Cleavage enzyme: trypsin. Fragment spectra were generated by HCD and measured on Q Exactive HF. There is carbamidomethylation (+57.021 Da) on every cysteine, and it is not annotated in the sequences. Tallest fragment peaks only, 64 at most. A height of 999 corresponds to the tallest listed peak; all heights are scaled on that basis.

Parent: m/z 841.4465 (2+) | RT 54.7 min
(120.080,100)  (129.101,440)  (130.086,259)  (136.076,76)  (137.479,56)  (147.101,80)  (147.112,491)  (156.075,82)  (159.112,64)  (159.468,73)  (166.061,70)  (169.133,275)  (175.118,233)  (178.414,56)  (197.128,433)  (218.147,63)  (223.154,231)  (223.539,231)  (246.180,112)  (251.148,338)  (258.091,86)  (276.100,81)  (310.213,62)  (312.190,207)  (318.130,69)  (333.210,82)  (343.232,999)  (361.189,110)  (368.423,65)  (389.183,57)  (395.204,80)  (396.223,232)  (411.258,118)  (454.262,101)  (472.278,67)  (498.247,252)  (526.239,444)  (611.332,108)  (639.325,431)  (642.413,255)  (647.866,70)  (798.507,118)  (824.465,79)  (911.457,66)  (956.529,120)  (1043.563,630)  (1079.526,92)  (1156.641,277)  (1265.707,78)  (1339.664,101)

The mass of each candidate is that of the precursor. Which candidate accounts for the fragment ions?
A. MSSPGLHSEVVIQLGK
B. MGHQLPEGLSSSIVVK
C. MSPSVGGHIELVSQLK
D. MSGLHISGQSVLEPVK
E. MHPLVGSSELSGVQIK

MSGLHISGQSVLEPVK, choice D. In terms of matched b and y ions, the counts are 1 for A, 2 for B, 1 for C, 12 for D and 1 for E.

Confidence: 0.99
Assignments: y1 147.112, y2 246.180, y3 343.232, y4 472.278, y9 956.529, y10 1043.563, y11 1156.641, b3 276.100, b4 389.183, b5 526.239, b6 639.325, b13 1339.664, y1-H2O 129.101, y1-NH3 130.086, y4-H2O 454.262, b3-H2O 258.091, b11-H2O 1079.526, a4 361.189, a5 498.247, a6 611.332, internal PV-CO 169.133, internal PV 197.128, internal LH-CO 223.154, internal LH 251.148, internal SGLH 395.204